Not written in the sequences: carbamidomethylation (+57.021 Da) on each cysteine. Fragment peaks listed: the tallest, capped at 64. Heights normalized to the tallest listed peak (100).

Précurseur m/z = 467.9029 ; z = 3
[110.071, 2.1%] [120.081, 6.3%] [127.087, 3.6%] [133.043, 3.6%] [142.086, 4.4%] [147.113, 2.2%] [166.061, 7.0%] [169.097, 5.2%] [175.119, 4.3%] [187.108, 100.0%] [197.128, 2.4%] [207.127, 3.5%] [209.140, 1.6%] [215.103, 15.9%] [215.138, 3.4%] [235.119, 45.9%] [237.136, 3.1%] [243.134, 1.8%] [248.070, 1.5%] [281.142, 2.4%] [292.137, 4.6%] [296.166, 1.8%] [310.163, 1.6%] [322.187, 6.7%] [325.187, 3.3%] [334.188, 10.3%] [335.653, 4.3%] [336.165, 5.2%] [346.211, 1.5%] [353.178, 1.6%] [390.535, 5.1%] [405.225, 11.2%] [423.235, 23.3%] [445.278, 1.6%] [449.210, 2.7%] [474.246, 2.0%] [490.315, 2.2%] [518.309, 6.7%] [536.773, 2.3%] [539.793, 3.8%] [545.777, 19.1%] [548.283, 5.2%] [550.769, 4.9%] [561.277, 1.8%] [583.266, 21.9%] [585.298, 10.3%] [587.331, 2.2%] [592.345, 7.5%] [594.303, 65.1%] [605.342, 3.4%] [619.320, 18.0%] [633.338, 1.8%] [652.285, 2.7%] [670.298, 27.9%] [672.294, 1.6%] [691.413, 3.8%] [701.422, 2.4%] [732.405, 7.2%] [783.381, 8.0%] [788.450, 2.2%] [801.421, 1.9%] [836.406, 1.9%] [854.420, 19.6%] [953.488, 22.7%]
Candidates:
1. DVPHVALSCTFR (99%)
Formula: C61H96N18O18S | Theoretical neutral mass: 1400.6871 Da | Precursor error: -0.1 ppm | Matched intensity: 85% | Bond coverage: 10 of 11 | Residues the ladder does not order: D1-V2
Peak annotations:
110.071: imm(H)
120.081: imm(F)
133.043: imm(C(cam))
175.119: y(1)+
187.108: a(2)+
197.128: internal VP
209.140: internal HV-CO
215.103: b(2)+
235.119: internal PH
237.136: internal HV
248.070: internal SC
292.137: y(4)++
310.163: b(6)++
322.187: y(2)+
334.188: internal VPH
335.653: y(5)++
405.225: y(3)-H2O+
423.235: y(3)+
449.210: b(4)+
518.309: internal PHVAL
536.773: y(9)-H2O++
545.777: y(9)++
548.283: b(5)+
583.266: y(4)+
585.298: y(10)-H2O++
594.303: y(10)++
605.342: internal PHVALS
619.320: b(6)+
652.285: y(5)-H2O+
670.298: y(5)+
732.405: b(7)+
783.381: y(6)+
801.421: b(8)-H2O+
836.406: y(7)-H2O+
854.420: y(7)+
953.488: y(8)+

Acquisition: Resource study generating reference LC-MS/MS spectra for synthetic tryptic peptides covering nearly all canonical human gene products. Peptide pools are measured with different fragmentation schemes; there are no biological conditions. Sample details: run type: standard. Which fragmentation method? HCD. Sample: chemically synthesised peptides.